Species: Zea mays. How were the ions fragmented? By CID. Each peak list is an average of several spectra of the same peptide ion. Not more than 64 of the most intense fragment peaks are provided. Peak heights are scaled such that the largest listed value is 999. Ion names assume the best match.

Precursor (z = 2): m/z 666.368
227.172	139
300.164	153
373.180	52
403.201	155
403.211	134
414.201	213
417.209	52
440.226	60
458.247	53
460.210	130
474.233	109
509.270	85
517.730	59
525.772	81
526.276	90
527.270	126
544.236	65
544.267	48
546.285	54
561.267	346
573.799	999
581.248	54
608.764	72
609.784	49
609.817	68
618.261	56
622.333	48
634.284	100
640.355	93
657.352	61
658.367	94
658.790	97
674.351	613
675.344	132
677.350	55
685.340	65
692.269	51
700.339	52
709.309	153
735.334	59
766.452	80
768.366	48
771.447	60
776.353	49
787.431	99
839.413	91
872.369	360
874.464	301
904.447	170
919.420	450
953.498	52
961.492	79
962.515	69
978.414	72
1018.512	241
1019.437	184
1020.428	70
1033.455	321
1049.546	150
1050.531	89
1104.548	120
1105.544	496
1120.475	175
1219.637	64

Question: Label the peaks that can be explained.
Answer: 403.201 y4; 474.233 y5; 561.267 y6; 674.351 y7; 787.431 y8; 874.464 y9; 961.492 y10; 1018.512 y11; 1105.544 y12; 609.817 y13++; 227.172 b2; 658.367 b7; 771.447 b8; 544.236 y6-NH3; 544.267 y12-H2O++; 527.270 b6-H2O; 640.355 b7-H2O; 657.352 precursor-H2O++; 675.344 y7 M+1

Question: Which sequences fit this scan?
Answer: ILSGSSIISAGGNR
Reliability: secure, 99%

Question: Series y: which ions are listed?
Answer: y4, y5, y6, y7, y8, y9, y10, y11, y12 and y13.

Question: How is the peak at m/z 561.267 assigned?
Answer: For m/z 561.267, the assignment is y6: the last 6 residues (SAGGNR), charge 1+.